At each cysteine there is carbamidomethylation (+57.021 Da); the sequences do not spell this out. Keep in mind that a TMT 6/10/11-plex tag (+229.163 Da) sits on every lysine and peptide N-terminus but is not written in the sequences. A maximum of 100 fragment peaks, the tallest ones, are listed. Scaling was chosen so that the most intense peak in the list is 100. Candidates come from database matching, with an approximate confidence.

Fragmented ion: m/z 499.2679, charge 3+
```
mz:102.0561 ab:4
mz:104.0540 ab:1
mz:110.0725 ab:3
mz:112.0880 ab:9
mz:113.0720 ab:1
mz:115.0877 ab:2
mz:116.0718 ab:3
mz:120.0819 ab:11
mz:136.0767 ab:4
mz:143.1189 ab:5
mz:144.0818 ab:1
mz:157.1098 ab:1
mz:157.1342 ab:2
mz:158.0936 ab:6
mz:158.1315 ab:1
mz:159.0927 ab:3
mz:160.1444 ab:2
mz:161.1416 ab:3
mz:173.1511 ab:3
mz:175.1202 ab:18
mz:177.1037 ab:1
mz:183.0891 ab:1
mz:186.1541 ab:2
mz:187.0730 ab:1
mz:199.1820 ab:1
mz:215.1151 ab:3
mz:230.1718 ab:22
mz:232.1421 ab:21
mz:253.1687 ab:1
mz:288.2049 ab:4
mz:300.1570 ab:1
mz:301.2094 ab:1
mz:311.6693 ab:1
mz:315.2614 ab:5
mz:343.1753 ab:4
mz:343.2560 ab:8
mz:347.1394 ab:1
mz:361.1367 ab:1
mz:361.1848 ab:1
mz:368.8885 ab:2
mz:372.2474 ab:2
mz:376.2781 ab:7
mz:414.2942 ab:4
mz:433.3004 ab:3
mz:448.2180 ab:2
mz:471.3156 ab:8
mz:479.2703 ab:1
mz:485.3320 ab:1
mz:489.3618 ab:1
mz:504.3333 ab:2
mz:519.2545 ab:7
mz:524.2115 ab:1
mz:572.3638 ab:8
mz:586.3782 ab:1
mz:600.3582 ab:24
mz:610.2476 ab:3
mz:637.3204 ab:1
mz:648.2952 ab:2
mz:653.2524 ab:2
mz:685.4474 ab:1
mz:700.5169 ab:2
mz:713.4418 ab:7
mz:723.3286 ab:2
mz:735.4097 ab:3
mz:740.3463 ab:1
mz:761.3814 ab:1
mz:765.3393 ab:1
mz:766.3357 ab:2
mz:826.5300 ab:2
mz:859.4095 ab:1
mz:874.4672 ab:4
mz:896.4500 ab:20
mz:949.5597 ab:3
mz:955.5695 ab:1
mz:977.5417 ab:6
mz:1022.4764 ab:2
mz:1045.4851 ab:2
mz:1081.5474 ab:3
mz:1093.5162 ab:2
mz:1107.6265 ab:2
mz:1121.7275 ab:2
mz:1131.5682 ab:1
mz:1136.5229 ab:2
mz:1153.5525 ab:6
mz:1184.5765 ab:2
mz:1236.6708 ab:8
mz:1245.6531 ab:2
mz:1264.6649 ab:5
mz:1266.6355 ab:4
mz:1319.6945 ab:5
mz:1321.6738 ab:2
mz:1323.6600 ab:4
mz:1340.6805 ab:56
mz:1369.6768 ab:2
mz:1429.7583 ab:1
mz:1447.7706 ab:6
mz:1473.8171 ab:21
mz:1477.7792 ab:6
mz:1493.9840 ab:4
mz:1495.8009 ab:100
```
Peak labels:
175.1202: y1 +R
232.1421: y2 +G
361.1848: y3 +E
448.2180: y4 +S
519.2545: y5 +A
648.2952: y6 +E
761.3814: y7 +L
874.4672: y8 +L
1153.5525: y11 +AGE(na)
343.2560: b1 +L
414.2942: b2 +A
471.3156: b3 +G
1264.6649: b10
1321.6738: b11 +G
157.1098: y1-H2O
158.0936: y1-NH3
215.1151: y2-NH3
343.1753: y3-H2O
1136.5229: y11-NH3
315.2614: a1
1236.6708: a10
1495.8009: p
102.0561: imm. E
112.0880: imm. R-NH3
230.1718: intact tag
Shortlist: {"LAGELLEASEGR with a sodium ion in place of a proton (+21.982 Da); the site is not settled": 0.90}
Observed mass: 1494.782 Da

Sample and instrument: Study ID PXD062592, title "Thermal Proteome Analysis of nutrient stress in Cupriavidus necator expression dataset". The biological material was derived from Cupriavidus necator H16. Sample conditions: strain: H16; material: cells. enzyme=trypsin. Run on Q Exactive. Processing: isotope clusters collapsed and converted to charge 1; other peaks left as measured.